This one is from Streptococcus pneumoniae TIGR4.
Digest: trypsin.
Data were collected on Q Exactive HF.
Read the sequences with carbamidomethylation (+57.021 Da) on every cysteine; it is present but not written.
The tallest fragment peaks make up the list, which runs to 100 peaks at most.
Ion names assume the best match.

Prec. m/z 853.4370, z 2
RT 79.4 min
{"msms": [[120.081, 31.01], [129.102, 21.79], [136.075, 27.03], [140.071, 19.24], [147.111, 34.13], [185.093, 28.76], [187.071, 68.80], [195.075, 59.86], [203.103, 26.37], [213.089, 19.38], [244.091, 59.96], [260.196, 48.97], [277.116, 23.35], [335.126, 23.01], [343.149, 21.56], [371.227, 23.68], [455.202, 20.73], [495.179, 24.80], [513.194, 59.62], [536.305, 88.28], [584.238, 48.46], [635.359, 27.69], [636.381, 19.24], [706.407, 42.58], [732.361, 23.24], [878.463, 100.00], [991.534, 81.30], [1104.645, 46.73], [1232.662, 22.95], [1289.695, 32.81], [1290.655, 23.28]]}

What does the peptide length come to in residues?
17 residues in total.

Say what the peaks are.
- immonium F, 120.08
- y1-H2O, 129.10
- y1, 147.11
- internal GE, 187.07
- a2, 203.10
- b2-H2O, 213.09
- internal GEG, 244.09
- y2, 260.20
- internal FE, 277.12
- y3-H2O, 371.23
- b6-H2O, 513.19
- y4, 536.31
- b7-H2O, 584.24
- y5, 635.36
- y6, 706.41
- y8, 878.46
- y9, 991.53
- y10, 1104.65
- y12, 1232.66
- y13, 1289.70

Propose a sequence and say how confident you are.
ETGEGGALLGDAVFELK
Posterior probability: 99%
Alternative assignments: none